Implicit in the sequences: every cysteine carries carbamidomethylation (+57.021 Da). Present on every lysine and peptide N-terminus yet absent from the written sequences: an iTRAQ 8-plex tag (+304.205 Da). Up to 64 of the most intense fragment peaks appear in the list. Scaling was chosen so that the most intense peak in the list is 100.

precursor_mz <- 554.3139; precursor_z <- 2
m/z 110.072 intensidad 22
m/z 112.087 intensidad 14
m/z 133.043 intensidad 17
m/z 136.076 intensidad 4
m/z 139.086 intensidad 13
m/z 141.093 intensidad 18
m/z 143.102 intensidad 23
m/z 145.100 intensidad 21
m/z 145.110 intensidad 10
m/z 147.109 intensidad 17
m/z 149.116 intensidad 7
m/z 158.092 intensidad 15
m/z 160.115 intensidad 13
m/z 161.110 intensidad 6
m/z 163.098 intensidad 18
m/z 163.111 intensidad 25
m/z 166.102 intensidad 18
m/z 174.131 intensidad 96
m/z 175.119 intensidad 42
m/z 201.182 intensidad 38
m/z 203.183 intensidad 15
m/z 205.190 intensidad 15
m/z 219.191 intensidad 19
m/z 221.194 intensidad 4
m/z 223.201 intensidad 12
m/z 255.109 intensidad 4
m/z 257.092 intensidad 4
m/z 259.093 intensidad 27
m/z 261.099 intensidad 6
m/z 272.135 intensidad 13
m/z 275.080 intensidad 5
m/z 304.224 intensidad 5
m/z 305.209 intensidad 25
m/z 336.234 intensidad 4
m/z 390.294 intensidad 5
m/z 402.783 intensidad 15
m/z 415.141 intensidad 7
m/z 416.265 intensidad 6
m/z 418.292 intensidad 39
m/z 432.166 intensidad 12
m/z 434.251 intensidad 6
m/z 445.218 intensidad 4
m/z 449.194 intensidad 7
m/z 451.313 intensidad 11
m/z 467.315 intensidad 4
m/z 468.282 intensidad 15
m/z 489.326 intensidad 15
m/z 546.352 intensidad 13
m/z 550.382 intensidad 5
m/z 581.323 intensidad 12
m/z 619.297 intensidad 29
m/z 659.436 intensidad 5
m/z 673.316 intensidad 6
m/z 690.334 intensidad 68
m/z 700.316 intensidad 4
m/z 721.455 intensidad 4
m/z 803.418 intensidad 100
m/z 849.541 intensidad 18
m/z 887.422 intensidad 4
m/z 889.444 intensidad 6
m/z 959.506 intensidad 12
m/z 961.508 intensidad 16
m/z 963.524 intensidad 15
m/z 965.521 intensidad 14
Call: IAGLCNR - 90%
Calculated mass: 1106.6173 Da | Matched intensity: 30% | Backbone bonds with an ion: 5 of 6 | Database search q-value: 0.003 | Order not fixed by the main ion series: C5-N6
What each peak is: 112.09 (Imm-R-17), 133.04 (Imm-C(cam)), 158.09 (y1-17), 175.12 (y1), 272.14 (y2-17), 305.21 (whole tag), 418.29 (b1), 432.17 (y3-17), 449.19 (y3), 489.33 (b2), 546.35 (b3), 619.30 (y5), 659.44 (b4), 673.32 (y6-17), 690.33 (y6)

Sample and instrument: Digestion protease: trypsin. Source instrument: Q Exactive.